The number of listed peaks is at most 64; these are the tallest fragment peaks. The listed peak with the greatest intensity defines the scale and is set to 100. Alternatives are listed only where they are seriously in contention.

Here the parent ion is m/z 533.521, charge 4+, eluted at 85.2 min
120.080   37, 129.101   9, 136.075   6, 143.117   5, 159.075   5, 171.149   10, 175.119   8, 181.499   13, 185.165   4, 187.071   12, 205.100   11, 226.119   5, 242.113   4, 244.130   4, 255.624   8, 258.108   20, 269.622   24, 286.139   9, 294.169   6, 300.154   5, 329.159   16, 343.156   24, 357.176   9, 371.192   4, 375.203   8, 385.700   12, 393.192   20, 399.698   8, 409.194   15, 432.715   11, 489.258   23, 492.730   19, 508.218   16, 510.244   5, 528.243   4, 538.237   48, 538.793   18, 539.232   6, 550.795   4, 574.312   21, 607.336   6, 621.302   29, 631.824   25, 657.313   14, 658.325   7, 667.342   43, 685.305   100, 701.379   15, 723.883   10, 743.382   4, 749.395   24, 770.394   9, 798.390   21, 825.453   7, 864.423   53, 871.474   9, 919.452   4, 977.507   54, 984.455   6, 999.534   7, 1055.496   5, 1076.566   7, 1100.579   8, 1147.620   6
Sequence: RHDEFLADAVIDKLDSMR
Estimated confidence: 0.99
Modifications: none | Formula: C91H147N27O30S | Calculated mass: 2130.0528 Da | Explained intensity: 82% | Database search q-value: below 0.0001 | Source protein: Rhoptry neck protein RON1 (RON1, A0A125YHF5) | Protein positions: 186-203 | Protein's organism: Toxoplasma gondii | Neutral mass: 2130.055 Da | Residues whose order the peaks leave open: R1-H2, S16-M17
Fragment annotation:
* 120.080 = immonium F
* 159.075 = int(AD-CO)
* 175.119 = y(1)
* 187.071 = int(AD)
* 205.100 = b(3)++
* 244.130 = int(DK)
* 258.108 = int(ADA)
* 269.622 = b(4)++
* 286.139 = int(DAV)
* 294.169 = b(2)
* 300.154 = int(LAD)
* 343.156 = b(5)++
* 357.176 = int(ADAV)
* 371.192 = int(LADA)
* 375.203 = y(6)++
* 393.192 = y(3)
* 399.698 = b(6)++
* 409.194 = b(3)
* 432.715 = y(7)++
* 489.258 = y(8)++
* 492.730 = b(8)++
* 508.218 = y(4)
* 510.244 = a(4)
* 528.243 = b(9)++
* 538.237 = b(4)
* 538.793 = y(9)++
* 574.312 = y(10)++
* 621.302 = y(5)
* 631.824 = y(11)++
* 657.313 = a(5)
* 667.342 = y(12)++
* 685.305 = b(5)
* 723.883 = y(13)++
* 749.395 = y(6)
* 770.394 = a(6)
* 798.390 = b(6)
* 864.423 = y(7)
* 919.452 = y(16)++
* 977.507 = y(8)
* 984.455 = b(8)
* 1055.496 = b(9)
* 1147.620 = y(10)

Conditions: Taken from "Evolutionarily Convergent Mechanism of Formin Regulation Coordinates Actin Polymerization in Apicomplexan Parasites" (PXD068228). The sample analysed here came from Toxoplasma gondii ME49. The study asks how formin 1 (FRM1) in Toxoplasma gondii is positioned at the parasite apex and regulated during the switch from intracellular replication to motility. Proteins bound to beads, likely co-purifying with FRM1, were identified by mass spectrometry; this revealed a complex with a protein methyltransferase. Sample details: strain: ME49; extract: in-gel tryptic digest. Protease used: trypsin. Which instrument? Orbitrap Eclipse.